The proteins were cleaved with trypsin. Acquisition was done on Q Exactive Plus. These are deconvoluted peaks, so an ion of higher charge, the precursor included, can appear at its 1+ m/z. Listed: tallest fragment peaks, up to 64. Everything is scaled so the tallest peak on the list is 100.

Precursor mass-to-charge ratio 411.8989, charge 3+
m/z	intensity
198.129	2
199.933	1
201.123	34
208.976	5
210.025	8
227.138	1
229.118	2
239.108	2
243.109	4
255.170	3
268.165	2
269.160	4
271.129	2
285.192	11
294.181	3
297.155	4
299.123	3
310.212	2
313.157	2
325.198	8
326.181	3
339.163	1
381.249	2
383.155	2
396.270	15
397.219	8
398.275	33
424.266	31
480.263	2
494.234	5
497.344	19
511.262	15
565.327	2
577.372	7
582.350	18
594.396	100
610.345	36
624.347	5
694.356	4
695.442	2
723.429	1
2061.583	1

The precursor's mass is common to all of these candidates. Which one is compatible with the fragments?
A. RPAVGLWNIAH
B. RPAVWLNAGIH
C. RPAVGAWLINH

Option B. Match counts for b and y ions: 2 for A, 9 for B and 2 for C.

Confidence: very high
Fragment assignments:
mz,ion
610.35,b5+
424.27,b4+
582.35,a5+
511.26,y5+
396.27,a4+
325.20,b3+
397.22,y4+
624.35,y6+
494.23,y5-NH3+
243.11,internal-NAG
269.16,y2+
326.18,y3+
268.17,internal-PAV
723.43,b6+